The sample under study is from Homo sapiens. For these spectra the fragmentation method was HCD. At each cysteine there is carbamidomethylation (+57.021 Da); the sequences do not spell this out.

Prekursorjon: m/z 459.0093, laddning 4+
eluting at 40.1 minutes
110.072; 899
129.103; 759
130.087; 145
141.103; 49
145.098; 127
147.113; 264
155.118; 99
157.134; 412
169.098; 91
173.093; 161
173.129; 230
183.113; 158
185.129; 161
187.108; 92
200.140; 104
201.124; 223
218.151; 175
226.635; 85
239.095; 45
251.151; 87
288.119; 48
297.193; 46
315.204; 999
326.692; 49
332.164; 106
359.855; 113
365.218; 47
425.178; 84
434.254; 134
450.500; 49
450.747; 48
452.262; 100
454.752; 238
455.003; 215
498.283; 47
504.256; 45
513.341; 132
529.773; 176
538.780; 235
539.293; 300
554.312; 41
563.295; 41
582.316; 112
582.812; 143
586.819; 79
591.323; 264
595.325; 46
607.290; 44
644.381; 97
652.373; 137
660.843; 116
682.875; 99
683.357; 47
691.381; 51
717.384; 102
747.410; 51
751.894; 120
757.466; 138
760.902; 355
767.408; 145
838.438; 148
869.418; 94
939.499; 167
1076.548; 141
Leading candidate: KALSLMLHTADISHPAK (0.99)
PTMs: none
Formula: C81H137N23O23S
Calculated mass: 1831.9978 Da
Intensity explained: 88%
Species: Homo sapiens
Measured neutral mass: 1832.008 Da
Assignments:
mz,ion
147.113,y1
218.151,y2
315.204,y3
452.262,y4
226.635,y4 2+
539.293,y5
652.373,y6
326.692,y6 2+
767.408,y7
838.438,y8
939.499,y9
1076.548,y10
538.780,y10 2+
595.325,y11 2+
660.843,y12 2+
717.384,y13 2+
760.902,y14 2+
200.140,b2
513.341,b5
644.381,b6
757.466,b7
591.323,b11 2+
691.381,b13 2+
129.103,y1-H2O
130.087,y1-NH3
201.124,y2-NH3
297.193,y3-H2O
434.254,y4-H2O
529.773,y10-H2O 2+
751.894,y14-H2O 2+
183.113,b2-NH3
582.316,b11-H2O 2+
582.812,b11-NH3 2+
682.875,b13-NH3 2+
454.752,p-NH3 4+
141.103,int. PA-CO
145.098,int. TA-CO
157.134,int. AL-CO
169.098,int. PA
173.093,int. TA
185.129,int. AL
251.151,int. LH
288.119,int. TAD
332.164,int. SLM
425.178,int. HTAD
110.072,Imm-H
455.003,p-NH3 4+ isotope